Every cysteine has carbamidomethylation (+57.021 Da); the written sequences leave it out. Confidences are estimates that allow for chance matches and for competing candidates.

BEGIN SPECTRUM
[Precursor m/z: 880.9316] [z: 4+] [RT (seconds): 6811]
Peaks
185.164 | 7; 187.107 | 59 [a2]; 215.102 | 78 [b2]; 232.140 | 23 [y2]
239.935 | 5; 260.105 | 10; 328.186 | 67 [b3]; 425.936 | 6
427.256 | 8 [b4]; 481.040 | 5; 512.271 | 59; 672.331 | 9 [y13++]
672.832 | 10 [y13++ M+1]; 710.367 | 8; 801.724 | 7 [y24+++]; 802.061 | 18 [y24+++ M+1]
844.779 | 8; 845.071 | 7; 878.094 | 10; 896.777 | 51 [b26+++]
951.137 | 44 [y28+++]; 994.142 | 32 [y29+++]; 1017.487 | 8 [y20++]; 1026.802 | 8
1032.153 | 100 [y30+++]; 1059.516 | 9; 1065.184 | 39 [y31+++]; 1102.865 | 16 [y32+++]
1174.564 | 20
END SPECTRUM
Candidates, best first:
- DVLVNEYGVEGGRVNAVGYGESRPVADNATAEGR (confidence 90%)
Modified residues: none
Intensity explained: 78%
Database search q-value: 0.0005
Protein match: Outer membrane porin F (oprF, P13794)
Protein's organism: Pseudomonas aeruginosa
Observed mass: 3519.697 Da
Residues whose order the peaks leave open: D1-V2, Y7-E10, G11-V14, N15-E21, S22-A26, D27-E32, G33-R34

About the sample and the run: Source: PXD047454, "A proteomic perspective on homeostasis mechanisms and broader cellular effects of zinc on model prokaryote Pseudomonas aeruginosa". Sampled organism(s): Pseudomonas aeruginosa PAO1. The protease used was trypsin. The mass spectrometer used for acquisition was Q Exactive.